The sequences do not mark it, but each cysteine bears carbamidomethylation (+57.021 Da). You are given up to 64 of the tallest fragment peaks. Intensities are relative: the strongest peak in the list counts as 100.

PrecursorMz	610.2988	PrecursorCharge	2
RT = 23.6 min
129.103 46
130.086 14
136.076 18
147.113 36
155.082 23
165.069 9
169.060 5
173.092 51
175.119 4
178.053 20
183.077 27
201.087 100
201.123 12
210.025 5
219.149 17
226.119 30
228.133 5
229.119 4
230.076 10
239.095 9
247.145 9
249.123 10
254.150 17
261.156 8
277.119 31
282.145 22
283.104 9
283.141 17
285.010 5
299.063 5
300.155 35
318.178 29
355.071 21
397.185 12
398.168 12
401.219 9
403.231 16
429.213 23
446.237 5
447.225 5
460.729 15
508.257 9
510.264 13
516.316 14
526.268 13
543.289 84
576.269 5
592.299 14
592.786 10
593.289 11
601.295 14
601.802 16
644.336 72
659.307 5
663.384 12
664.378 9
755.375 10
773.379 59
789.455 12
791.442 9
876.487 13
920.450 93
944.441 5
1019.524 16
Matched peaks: 129.103 y_1-18; 130.086 y_1-17; 147.113 y_1; 173.092 a_2; 183.077 b_2-18; 201.087 b_2; 219.149 int. VF-28; 226.119 int. PQ; 247.145 int. VF; 249.123 int. FE-28; 261.156 y_2; 277.119 int. FE; 282.145 b_3-18; 283.141 int. PQG; 300.155 b_3; 318.178 y_3; 397.185 int. PQGN; 429.213 b_4-18; 446.237 y_4; 447.225 b_4; 460.729 y_8(2+); 510.264 y_9(2+); 526.268 y_5-17; 543.289 y_5; 576.269 b_5; 601.295 precursor-18(2+); 644.336 y_6; 659.307 b_6-18; 755.375 y_7-18; 773.379 y_7; 920.450 y_8; 1019.524 y_9
Rank 1: EAVFETPQGNK
Match confidence: near certain, 99%
Competing matches: none in contention
Matched intensity: 73%
Cleavages seen: 9 of 10
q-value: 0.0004
Precursor neutral mass: 1218.583 Da

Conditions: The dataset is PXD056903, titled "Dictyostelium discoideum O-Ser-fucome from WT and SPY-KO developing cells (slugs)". The sample derives from Dictyostelium discoideum. Conditions of this sample: strain: AX3; genotype: wild type; treatment: immunoprecipitation with anti-O-Ser-fucose antibody; extract: anti-FOS immunoprecipitate. Protein cleavage by trypsin. Instrument = Q Exactive Plus; fragmentation = HCD.